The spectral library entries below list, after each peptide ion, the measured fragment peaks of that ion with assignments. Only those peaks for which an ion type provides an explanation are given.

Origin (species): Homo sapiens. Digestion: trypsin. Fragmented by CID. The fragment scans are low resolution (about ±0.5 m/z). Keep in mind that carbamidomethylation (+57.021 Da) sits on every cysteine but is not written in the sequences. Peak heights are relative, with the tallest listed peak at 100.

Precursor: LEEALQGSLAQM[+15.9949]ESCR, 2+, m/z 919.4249
<peaks>
528.34 [12] (a5)
551.31 [23] (y4)
556.32 [12] (b5)
684.49 [14] (b6)
698.14 [58] (y5 or y12(2+))
741.34 [9] (b7)
809.39 [9] (y6-NH3)
810.54 [10] (b8-H2O)
826.36 [60] (y6)
827.46 [9] (y6 iso1)
828.45 [15] (b8)
897.38 [100] (y7)
898.35 [30] (y7 iso1)
941.47 [13] (b9)
994.60 [11] (b10-H2O)
1010.49 [46] (y8)
1011.59 [19] (y8 iso1)
1012.68 [21] (b10)
1097.61 [24] (y9)
1154.63 [94] (y10)
1155.58 [47] (y10 iso1)
1282.62 [65] (y11)
1283.70 [27] (y11 iso1)
1395.83 [14] (y12)
1396.78 [10] (y12 iso1)
</peaks>
Match probability: 0.99